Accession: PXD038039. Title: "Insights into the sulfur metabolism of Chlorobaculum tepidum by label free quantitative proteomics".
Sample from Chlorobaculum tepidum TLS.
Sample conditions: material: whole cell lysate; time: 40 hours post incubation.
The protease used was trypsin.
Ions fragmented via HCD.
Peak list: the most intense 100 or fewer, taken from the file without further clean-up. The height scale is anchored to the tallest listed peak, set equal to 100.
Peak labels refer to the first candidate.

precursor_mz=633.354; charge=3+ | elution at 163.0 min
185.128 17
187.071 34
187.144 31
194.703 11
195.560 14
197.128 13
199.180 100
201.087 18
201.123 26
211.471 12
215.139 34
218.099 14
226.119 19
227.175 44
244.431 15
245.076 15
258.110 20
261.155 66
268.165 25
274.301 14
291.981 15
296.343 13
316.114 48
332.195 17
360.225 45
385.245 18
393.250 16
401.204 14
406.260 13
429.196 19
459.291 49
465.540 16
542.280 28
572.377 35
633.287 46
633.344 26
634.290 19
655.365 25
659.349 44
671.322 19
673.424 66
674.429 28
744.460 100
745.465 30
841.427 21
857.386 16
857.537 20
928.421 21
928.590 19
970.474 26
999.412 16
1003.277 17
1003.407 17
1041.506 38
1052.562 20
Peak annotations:
261.155  y2 +NK
360.225  y3 +V
459.291  y4 +V
572.377  y5 +L
673.424  y6 +T
744.460  y7 +A
857.537  y8 +L
928.590  y9 +A
227.175  b2 +II
542.280  b5 +AED
655.365  b6 +I
841.427  b8 +EG
970.474  b9 +E
1041.506  b10 +A
199.180  a2
185.128  int. IA
187.071  int. EG
187.144  int. TL-CO
197.128  int. TL-H2O
201.087  int. AE
215.139  int. TL
245.076  int. ED
258.110  int. GEA
316.114  int. AED
385.245  int. ATLV
429.196  int. IAED
674.429  y6 iso1
745.465  y7 iso1
Candidate peptides: {"IIAEDIEGEALATLVVNK": "99%"}
Modifications: none | Elemental formula: C84H144N20O29 | Theoretical neutral mass: 1897.0408 Da | Share of listed intensity explained: 66% | Backbone bonds with an ion: 12 of 17 | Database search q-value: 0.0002 | Species: Chlorobaculum tepidum | Neutral mass: 1897.040 Da | Termini: one end was not made by the enzyme | Stretches of unproven order: A3-D5, E7-G8, N17-K18